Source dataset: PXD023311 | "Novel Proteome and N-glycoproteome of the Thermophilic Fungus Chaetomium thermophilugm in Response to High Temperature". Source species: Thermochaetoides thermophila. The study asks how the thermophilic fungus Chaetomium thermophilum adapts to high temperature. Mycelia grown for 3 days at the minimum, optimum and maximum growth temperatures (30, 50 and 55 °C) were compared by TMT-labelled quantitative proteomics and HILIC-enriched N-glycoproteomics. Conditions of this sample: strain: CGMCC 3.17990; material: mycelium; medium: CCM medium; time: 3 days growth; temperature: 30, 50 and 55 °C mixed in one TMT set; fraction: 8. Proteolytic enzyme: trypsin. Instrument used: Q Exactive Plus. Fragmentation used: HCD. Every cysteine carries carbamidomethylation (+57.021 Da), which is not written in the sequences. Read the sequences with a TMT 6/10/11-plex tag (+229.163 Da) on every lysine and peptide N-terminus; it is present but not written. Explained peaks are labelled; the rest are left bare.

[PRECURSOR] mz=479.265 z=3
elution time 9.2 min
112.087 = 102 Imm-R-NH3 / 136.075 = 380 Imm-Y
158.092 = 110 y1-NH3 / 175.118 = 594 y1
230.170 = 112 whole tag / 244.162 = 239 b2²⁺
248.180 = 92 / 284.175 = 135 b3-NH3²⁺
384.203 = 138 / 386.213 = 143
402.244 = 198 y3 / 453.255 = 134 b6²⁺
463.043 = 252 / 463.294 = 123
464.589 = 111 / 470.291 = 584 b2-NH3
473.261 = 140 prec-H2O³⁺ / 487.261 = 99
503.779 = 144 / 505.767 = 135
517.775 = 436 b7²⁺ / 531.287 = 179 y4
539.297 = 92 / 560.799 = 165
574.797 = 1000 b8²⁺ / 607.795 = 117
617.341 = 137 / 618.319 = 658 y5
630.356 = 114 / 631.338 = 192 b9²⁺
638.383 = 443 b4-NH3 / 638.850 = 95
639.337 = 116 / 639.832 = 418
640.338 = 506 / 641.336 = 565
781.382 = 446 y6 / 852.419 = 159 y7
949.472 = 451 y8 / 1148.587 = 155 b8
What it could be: {"TRPAYSENIR": "secure, 99%"}
Mods: only the fixed ones | Chemical formula: C59[13C]4H103N18[15N]O19 | Explained intensity: 66% | From protein: Pentafunctional AROM polypeptide (CTHT_0008860, G0S061) | Protein positions: 990-999 | Protein's organism: Chaetomium thermophilum